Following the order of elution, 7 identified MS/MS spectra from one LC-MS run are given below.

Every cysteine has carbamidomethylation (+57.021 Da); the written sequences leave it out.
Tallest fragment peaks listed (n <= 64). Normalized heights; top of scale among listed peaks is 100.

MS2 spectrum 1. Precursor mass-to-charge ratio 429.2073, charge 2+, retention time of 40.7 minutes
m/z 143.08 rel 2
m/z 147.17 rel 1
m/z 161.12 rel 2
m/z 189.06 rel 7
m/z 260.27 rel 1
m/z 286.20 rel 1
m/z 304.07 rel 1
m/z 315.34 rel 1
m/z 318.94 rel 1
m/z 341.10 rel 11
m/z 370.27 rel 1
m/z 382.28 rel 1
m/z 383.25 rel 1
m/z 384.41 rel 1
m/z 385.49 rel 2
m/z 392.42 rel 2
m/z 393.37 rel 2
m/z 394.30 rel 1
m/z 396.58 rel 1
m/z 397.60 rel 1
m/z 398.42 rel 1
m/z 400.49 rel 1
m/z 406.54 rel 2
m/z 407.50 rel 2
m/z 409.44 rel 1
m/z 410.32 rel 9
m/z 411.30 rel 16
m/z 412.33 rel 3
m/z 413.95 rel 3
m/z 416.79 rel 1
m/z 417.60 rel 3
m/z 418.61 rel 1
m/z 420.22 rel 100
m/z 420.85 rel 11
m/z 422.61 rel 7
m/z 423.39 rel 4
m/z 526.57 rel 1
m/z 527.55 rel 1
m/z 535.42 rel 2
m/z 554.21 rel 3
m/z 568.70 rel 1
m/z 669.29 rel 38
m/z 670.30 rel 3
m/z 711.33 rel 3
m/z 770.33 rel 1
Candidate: STDMYIK 0.99
PTMs: none; Monoisotopic mass: 856.4001 Da; Precursor mass error: -0.0 ppm; Protein match: Ribosome-recycling factor (frr, O51147); Protein positions: 162-168; Observed mass: 856.400 Da; Order not shown by the fragments: S1-T2, M4-I6
Fragment annotation:
y4	554.21
y5 +D	669.29
b2 +ST	189.06
b6	711.33
precursor-H2O²⁺	420.22
y5 M+1	670.30

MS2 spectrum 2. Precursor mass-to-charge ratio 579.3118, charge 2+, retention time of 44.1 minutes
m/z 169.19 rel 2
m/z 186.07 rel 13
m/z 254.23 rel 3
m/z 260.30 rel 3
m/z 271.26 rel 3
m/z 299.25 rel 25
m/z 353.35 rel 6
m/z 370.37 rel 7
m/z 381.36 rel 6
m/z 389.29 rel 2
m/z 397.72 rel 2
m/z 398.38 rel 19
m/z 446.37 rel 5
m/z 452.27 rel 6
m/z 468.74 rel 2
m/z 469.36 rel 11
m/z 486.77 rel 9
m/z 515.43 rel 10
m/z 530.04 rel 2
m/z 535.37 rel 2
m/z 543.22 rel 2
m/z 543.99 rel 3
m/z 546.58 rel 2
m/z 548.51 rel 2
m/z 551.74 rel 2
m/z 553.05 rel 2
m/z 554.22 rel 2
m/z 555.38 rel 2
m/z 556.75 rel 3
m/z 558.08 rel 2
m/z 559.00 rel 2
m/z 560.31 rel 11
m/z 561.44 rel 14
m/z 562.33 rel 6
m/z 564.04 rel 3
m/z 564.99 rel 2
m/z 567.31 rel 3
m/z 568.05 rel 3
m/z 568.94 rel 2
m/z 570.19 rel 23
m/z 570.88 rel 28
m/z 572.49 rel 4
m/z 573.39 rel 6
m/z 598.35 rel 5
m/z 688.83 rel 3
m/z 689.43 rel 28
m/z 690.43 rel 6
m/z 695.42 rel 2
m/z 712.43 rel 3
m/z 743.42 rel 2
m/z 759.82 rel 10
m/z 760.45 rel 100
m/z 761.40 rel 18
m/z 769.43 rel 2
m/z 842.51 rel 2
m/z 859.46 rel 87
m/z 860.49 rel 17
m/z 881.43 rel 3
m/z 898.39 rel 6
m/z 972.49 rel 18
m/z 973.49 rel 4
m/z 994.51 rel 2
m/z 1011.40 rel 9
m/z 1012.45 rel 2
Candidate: ANIVAENGELK 0.99
PTMs: none; Monoisotopic mass: 1156.6088 Da; Precursor mass error: +0.2 ppm; Protein match: Methionine--tRNA ligase (metG, Q44951); Protein positions: 698-708; Observed mass: 1156.609 Da; Order not shown by the fragments: none
Fragment annotation:
y2 +LK	260.30
y3 +E	389.29
y4 +G	446.37
y5 +N	560.31
y6 +E	689.43
y7 +A	760.45
y8 +V	859.46
y9 +I	972.49
y9²⁺	486.77
y10²⁺ +N	543.99
b2 +AN	186.07
b3 +I	299.25
b4 +V	398.38
b5 +A	469.36
b6 +E	598.35
b7 +N	712.43
b8 +G	769.43
b9 +E	898.39
b10 +L	1011.40
y5-NH3	543.22
b4-NH3	381.36
b5-NH3	452.27
b7-NH3	695.42
b9-NH3	881.43
b10-NH3	994.51
a3	271.26
a4	370.37
precursor-H2O²⁺	570.19
y6 M+1	690.43
y7 M+1	761.40
y8 M+1	860.49
y9 M+1	973.49
b10 M+1	1012.45

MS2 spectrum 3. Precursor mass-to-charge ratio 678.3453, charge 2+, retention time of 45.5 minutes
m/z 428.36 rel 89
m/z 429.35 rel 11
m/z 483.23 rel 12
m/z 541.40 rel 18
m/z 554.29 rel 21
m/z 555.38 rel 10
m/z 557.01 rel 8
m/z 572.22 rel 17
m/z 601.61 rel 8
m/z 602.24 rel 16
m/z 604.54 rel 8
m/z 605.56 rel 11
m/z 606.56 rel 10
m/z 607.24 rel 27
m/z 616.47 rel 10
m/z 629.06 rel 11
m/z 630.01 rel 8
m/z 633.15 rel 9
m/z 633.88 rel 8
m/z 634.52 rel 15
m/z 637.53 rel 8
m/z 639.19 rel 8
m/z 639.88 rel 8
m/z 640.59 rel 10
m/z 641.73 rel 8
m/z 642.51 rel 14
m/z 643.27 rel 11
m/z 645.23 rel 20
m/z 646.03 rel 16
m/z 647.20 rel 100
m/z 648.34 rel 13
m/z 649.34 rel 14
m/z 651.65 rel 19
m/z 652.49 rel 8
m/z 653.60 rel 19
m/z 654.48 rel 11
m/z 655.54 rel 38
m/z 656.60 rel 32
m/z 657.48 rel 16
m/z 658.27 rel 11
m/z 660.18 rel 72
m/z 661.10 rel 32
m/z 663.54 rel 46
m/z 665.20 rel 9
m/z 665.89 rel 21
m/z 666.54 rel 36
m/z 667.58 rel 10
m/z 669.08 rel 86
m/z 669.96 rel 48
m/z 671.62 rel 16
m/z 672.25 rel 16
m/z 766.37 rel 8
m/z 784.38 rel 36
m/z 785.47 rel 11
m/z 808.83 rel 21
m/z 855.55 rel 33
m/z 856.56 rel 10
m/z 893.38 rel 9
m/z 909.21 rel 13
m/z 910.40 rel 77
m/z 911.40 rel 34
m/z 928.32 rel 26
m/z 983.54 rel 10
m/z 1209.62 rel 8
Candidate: ENEQAENLPIAK 0.99
PTMs: none; Monoisotopic mass: 1354.6729 Da; Precursor mass error: +2.4 ppm; Protein match: Methionine--tRNA ligase (metG, Q44951); Protein positions: 552-563; Observed mass: 1354.676 Da; Order not shown by the fragments: E1-N2, P9-A11
Fragment annotation:
y4	428.36
y5 +L	541.40
y6 +N	655.54
y7 +E	784.38
y8 +A	855.55
y9 +Q	983.54
y10²⁺ +E	557.01
b5	572.22
b11	1209.62
y6-H2O	637.53
y7-H2O	766.37
b4-H2O	483.23
b5-H2O	554.29
b8-H2O	910.40
precursor-H2O²⁺	669.08
y4 M+1	429.35
b5-H2O M+1	555.38
y7 M+1	785.47
y8 M+1	856.56
b8-H2O M+1	911.40

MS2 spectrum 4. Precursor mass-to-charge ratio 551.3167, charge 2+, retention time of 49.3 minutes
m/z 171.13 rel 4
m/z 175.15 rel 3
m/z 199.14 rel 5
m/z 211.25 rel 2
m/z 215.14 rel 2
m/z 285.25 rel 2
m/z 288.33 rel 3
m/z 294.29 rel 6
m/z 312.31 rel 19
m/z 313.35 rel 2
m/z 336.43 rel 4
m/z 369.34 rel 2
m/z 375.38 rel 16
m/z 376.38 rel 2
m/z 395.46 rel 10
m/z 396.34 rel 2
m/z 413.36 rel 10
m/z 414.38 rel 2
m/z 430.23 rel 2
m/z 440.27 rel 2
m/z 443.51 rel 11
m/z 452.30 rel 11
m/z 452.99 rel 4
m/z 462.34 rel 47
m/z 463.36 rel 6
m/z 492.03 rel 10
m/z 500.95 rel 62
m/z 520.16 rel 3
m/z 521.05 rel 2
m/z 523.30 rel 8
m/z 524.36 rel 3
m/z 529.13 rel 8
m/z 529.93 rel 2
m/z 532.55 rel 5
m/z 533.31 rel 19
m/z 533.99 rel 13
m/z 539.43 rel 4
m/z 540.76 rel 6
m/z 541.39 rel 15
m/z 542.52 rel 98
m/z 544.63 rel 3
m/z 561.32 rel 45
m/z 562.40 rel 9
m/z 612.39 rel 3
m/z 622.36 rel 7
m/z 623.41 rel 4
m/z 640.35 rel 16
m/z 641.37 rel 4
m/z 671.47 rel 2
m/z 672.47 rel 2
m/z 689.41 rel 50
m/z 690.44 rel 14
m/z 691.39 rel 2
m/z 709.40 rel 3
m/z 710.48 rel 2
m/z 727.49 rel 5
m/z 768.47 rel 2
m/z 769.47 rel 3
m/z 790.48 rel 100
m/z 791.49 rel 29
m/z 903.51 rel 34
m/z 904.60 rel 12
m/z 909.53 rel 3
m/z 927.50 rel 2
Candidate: TPITQVSSIR 0.99
PTMs: none; Monoisotopic mass: 1100.6190 Da; Precursor mass error: -0.1 ppm; Protein match: Ribosome-recycling factor (frr, O51147); Protein positions: 48-57; Observed mass: 1100.619 Da; Order not shown by the fragments: none
Fragment annotation:
y1 +R	175.15
y2 +I	288.33
y3 +S	375.38
y4 +S	462.34
y5 +V	561.32
y6 +Q	689.41
y7 +T	790.48
y8 +I	903.51
y8²⁺	452.30
y9²⁺ +P	500.95
b2 +TP	199.14
b3 +I	312.31
b4 +T	413.36
b5 +Q	541.39
b6 +V	640.35
b7 +S	727.49
b9 +SI	927.50
y6-H2O	671.47
y6-NH3	672.47
y8-H2O²⁺	443.51
y9-H2O²⁺	492.03
b3-H2O	294.29
b4-H2O	395.46
b5-H2O	523.30
b6-H2O	622.36
b7-H2O	709.40
b9-H2O	909.53
a2	171.13
precursor-H2O²⁺	542.52
y3 M+1	376.38
b4-H2O M+1	396.34
b4 M+1	414.38
y4 M+1	463.36
y5 M+1	562.40
b6 M+1	641.37
y6 M+1	690.44
y7 M+1	791.49
y8 M+1	904.60

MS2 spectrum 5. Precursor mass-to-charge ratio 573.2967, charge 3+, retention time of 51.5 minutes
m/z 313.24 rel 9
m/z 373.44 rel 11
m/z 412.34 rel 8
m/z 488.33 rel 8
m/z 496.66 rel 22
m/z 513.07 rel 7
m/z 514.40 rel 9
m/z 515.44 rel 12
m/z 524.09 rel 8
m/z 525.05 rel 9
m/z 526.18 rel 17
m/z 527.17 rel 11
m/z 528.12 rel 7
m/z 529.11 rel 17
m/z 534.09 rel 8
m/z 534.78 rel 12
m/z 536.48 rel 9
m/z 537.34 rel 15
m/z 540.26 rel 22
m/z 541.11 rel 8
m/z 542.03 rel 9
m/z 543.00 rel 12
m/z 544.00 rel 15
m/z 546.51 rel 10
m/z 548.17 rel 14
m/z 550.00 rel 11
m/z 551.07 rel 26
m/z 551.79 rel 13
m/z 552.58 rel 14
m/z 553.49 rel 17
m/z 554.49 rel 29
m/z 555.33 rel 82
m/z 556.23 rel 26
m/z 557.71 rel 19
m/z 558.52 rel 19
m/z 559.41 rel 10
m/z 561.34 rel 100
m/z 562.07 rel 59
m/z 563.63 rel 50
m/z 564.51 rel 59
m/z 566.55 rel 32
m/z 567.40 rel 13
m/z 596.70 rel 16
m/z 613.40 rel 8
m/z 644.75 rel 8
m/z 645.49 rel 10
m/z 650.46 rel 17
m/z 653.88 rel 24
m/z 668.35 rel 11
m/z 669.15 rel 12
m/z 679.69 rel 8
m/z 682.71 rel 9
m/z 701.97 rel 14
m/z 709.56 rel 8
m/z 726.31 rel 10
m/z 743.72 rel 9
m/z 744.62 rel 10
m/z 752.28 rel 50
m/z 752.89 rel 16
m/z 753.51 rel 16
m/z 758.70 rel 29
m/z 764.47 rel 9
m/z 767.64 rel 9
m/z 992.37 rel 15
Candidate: LANINSLNNNSESLSK 0.99
PTMs: none; Monoisotopic mass: 1716.8642 Da; Precursor mass error: +2.3 ppm; Protein match: Outer membrane protein (BB_0796, O51736); Protein positions: 112-127; Observed mass: 1716.868 Da; Order not shown by the fragments: L1-A2, N3-I4, N5-S6, E12-K16
Fragment annotation:
y5	563.63
y6 +S	650.46
y7 +N	764.47
y9 +NN	992.37
y9²⁺	496.66
y10²⁺ +L	553.49
y12²⁺ +NS	653.88
y14²⁺ +NI	767.64
b4	412.34
b6 +NS	613.40
b7 +L	726.31
b10²⁺ +NNN	534.78
y12-H2O²⁺	644.75
b7-NH3	709.56

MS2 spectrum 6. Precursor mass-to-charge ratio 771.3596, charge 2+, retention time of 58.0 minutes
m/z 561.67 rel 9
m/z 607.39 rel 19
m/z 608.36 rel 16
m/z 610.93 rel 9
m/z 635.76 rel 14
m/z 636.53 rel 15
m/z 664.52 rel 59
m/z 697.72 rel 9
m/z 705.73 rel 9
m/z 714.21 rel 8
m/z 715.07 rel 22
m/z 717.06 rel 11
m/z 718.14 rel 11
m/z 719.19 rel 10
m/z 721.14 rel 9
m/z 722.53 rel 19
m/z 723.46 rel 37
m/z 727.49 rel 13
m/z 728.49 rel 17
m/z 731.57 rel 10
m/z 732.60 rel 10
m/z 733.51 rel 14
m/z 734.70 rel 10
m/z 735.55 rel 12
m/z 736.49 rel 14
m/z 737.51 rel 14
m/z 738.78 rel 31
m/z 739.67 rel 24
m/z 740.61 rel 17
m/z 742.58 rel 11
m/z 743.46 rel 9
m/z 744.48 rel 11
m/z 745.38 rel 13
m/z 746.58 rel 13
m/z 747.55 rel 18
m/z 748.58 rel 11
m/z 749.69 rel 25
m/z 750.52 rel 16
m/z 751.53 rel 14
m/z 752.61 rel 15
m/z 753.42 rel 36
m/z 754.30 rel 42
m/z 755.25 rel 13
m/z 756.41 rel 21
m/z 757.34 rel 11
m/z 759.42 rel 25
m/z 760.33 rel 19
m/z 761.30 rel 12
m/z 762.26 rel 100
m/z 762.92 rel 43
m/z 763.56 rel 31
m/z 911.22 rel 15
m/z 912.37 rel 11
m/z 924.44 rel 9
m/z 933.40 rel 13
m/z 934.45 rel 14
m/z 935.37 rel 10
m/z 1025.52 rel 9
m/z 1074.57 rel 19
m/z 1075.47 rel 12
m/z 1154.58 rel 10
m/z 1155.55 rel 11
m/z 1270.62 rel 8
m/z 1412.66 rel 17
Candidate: ITGPVYDDFTDGNK 0.90
PTMs: none; Monoisotopic mass: 1540.7046 Da; Precursor mass error: +0.1 ppm; Observed mass: 1540.705 Da; Order not shown by the fragments: P4-V5, D7-K14
Fragment annotation:
y8	911.22
y9 +Y	1074.57
y11 +PV	1270.62
y11²⁺	635.76
y12²⁺ +G	664.52
y13²⁺ +T	715.07
precursor-H2O²⁺	762.26
y8 M+1	912.37
y9 M+1	1075.47

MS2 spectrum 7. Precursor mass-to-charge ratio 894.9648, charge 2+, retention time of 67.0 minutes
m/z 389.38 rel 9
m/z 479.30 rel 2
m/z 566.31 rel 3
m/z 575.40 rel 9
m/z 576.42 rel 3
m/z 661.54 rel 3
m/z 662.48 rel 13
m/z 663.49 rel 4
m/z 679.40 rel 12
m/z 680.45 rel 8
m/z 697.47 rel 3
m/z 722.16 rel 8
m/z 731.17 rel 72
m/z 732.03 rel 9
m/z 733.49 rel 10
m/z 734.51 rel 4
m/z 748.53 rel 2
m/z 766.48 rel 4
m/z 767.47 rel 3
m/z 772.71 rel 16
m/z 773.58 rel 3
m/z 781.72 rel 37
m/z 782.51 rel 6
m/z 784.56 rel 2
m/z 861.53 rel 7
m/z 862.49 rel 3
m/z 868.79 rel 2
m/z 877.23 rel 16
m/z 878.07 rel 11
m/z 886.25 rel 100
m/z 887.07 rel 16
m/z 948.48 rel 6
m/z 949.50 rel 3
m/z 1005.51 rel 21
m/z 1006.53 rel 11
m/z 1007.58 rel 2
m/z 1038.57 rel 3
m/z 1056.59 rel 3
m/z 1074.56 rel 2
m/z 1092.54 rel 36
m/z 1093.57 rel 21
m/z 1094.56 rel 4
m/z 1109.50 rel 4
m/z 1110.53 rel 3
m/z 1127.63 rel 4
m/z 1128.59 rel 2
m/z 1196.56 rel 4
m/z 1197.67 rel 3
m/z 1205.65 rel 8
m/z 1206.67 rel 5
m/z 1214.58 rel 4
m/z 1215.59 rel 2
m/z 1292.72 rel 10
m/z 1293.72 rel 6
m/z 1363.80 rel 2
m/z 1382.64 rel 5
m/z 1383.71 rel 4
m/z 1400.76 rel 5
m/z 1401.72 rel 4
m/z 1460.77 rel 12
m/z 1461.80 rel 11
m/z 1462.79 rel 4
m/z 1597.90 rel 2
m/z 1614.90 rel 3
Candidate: INTPASLSGSQASWTLR 0.99
PTMs: none; Monoisotopic mass: 1787.9166 Da; Precursor mass error: -0.9 ppm; Protein match: Flagellar filament 41 kDa core protein (fla, P11089); Protein positions: 158-174; Observed mass: 1787.915 Da; Order not shown by the fragments: I1-N2, T15-L16
Fragment annotation:
y3 +TLR	389.38
y4 +W	575.40
y5 +S	662.48
y6 +A	733.49
y7 +Q	861.53
y8 +S	948.48
y9 +G	1005.51
y10 +S	1092.54
y11 +L	1205.65
y12 +S	1292.72
y13 +A	1363.80
y14 +P	1460.77
y14²⁺	731.17
y15²⁺ +T	781.72
b7	697.47
b8 +S	784.56
b11 +GSQ	1056.59
b12 +A	1127.63
b13 +S	1214.58
b14 +W	1400.76
b16 +TL	1614.90
y10-H2O	1074.56
y14-H2O²⁺	722.16
y15-H2O²⁺	772.71
b5-H2O	479.30
b6-H2O	566.31
b7-H2O	679.40
b8-H2O	766.48
b11-H2O	1038.57
b13-H2O	1196.56
b14-H2O	1382.64
b16-NH3	1597.90
precursor-H2O²⁺	886.25
y4 M+1	576.42
y5 M+1	663.49
y6 M+1	734.51
y7 M+1	862.49
y8 M+1	949.50
y9 M+1	1006.53
y10 M+1	1093.57
b12 M+1	1128.59
y11 M+1	1206.67
b13 M+1	1215.59
y12 M+1	1293.72
b14 M+1	1401.72
y14 M+1	1461.80

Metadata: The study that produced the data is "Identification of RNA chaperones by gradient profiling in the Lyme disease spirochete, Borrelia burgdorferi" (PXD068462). The material is from Borreliella burgdorferi. Sample conditions: run type: fraction series; strain: B31-5A4; material: cell lysate; medium: BSK-II medium; extract: glycerol gradient 10-40% fraction; fraction: fraction 1. Proteins were cut into peptides with trypsin. These are CID spectra acquired on LTQ Orbitrap Velos. Low-resolution MS/MS; allow 0.5 m/z on fragment masses.